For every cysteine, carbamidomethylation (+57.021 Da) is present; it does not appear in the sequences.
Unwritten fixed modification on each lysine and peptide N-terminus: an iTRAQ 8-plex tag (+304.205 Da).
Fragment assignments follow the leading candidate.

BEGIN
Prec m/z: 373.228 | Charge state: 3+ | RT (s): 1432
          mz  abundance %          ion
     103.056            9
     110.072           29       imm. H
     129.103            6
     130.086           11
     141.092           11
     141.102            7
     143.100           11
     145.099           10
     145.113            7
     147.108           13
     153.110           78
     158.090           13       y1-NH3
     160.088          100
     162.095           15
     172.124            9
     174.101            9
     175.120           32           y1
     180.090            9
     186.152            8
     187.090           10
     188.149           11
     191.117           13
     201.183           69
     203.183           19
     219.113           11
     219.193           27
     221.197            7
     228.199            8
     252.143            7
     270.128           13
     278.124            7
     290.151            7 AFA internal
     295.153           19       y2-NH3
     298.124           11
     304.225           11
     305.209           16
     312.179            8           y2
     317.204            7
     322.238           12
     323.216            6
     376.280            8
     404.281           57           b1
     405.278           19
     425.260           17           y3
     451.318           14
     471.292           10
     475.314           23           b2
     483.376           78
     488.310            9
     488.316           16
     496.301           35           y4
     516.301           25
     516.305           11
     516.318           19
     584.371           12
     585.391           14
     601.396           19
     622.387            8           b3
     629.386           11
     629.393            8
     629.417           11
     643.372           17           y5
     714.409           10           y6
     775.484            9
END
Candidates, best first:
* VAFALHR (prob. 99%)
PTMs: only the fixed ones
Formula: C45[13C]7H84N15[15N]O11
Share of listed intensity explained: 24%
Bonds covered: 6 of 6
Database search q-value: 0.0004
Stretches of unproven order: none

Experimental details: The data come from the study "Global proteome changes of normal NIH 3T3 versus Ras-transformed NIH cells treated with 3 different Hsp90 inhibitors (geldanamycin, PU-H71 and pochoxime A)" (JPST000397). The specimen is from Mus musculus. Digestion of the proteins employed trypsin. Spectra from TripleTOF 5600.